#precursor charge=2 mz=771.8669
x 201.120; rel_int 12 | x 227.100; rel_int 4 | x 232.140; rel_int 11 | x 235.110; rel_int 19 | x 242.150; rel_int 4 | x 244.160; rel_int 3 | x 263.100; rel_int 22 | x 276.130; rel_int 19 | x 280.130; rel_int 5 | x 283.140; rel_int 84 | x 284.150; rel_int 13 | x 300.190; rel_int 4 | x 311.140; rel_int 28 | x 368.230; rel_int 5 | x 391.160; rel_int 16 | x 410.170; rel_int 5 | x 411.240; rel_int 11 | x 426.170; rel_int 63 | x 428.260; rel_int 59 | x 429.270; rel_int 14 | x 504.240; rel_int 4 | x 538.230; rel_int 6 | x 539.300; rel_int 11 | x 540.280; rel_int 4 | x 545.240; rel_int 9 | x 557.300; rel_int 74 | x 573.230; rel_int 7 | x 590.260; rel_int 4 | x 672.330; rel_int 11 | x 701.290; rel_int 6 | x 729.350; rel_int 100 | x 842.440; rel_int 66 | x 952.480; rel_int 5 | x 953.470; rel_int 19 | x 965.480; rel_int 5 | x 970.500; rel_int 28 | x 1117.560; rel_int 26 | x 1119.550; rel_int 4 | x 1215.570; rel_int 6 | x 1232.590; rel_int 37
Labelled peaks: 232.140 y2 +GR | 428.260 y4 +PV | 557.300 y5 +E | 672.330 y6 +D | 729.350 y7 +G | 842.440 y8 +I | 970.500 y9 +Q | 1117.560 y10 +F | 1232.590 y11 +D | 311.140 b2 +YF | 426.170 b3 +D | 573.230 b4 +F | 701.290 b5 +Q | 411.240 y4-NH3 | 539.300 y5-H2O | 540.280 y5-NH3 | 952.480 y9-H2O | 953.470 y9-NH3 | 1215.570 y11-NH3 | 283.140 a2 | 545.240 a4 | 227.100 int EP | 242.150 int QI | 263.100 int FD | 391.160 int DFQ | 410.170 int FDF | 538.230 int FDFQ
Plausible peptides: {"YFDFQIGDEPVGR": "secure"}
Intensity explained: 87%
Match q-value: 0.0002
Source protein: Peptidyl-prolyl cis-trans isomerase B (Ppib, P24368)
Protein positions: 47-59
Precursor neutral mass: 1541.719 Da

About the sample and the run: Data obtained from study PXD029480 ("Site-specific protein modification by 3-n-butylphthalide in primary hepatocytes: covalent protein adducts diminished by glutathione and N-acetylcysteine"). The sample is from Rattus norvegicus. Proteins were cut into peptides with trypsin. Mass spectrometer: Q Exactive HF-X.